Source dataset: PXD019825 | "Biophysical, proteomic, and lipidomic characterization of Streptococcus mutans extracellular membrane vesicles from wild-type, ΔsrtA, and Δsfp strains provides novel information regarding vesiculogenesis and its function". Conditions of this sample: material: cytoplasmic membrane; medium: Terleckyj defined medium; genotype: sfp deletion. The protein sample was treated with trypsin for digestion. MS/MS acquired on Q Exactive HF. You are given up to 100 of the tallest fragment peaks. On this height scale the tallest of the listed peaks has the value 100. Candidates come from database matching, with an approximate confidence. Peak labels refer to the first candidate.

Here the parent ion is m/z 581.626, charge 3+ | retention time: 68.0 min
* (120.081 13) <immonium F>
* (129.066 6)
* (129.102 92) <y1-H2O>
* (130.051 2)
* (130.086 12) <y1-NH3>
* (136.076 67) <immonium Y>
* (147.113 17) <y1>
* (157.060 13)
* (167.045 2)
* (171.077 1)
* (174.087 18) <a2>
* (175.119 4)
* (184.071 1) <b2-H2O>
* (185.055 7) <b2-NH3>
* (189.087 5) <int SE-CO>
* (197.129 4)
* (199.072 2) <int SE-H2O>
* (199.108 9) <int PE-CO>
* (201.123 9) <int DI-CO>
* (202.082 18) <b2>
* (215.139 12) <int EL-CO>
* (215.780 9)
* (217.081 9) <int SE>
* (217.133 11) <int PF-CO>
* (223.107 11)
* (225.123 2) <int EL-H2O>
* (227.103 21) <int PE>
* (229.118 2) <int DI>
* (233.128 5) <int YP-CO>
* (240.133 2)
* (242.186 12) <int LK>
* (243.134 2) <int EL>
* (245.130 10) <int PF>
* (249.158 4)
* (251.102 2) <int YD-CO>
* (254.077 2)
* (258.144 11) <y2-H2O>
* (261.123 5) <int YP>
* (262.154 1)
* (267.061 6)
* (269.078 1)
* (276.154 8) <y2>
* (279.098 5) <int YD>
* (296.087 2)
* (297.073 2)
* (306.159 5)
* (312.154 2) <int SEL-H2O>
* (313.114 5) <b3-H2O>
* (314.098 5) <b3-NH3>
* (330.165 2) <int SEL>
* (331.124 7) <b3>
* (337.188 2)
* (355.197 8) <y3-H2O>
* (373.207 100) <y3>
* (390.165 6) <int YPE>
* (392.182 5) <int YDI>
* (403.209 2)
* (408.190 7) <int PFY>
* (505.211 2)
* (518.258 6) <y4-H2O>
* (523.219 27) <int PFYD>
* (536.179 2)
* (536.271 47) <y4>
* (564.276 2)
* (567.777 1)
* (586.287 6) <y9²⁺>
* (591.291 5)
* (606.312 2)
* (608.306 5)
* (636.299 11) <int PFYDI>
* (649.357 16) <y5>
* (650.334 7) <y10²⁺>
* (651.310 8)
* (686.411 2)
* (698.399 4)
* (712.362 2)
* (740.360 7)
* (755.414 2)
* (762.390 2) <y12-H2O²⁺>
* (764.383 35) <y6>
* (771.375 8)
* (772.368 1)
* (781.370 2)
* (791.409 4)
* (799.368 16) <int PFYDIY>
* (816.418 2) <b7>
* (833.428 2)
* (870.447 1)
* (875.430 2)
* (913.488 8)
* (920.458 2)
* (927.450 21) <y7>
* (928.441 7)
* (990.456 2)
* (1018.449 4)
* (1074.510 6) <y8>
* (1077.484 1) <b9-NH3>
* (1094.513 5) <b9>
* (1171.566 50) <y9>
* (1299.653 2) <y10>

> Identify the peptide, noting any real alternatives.
NSELKPFYDIYPEK
Match confidence: firm, 99%